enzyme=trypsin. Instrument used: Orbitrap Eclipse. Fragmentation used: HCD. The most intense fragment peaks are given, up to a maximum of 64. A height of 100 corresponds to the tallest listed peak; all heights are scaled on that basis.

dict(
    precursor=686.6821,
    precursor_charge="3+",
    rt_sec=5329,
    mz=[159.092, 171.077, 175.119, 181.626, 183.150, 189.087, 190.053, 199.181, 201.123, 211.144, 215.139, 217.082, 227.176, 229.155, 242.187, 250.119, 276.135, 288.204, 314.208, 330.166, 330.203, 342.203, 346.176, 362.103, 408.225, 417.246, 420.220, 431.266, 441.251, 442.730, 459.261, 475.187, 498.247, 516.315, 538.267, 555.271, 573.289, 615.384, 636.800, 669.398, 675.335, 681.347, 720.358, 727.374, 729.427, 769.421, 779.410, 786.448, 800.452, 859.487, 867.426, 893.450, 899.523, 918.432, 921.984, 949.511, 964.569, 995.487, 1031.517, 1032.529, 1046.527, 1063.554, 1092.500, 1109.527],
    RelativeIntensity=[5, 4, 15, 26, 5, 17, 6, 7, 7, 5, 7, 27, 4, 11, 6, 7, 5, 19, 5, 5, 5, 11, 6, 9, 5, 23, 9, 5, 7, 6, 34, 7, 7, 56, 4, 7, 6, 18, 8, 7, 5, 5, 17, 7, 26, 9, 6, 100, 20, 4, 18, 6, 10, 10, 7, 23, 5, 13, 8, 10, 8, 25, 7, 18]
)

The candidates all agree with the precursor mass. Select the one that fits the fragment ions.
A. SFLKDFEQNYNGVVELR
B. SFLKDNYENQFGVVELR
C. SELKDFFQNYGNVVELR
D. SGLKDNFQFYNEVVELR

C, peptide SELKDFFQNYGNVVELR. Matches among the b and y ions: 14 for A, 5 for B, 19 for C and 5 for D.

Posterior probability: 99%
Labelled peaks:
175.119,y1+
288.204,y2+
417.246,y3+
516.315,y4+
615.384,y5+
729.427,y6+
786.448,y7+
949.511,y8+
1063.554,y9+
217.082,b2+
330.166,b3+
573.289,b5+
720.358,b6+
867.426,b7+
995.487,b8+
498.247,b8++
1109.527,b9+
555.271,b9++
636.800,b10++
769.421,y7-NH3+
1046.527,y9-NH3+
1092.500,b9-NH3+
189.087,a2+
242.187,internal-LK
276.135,internal-FQ
342.203,internal-VEL
538.267,internal-KDFF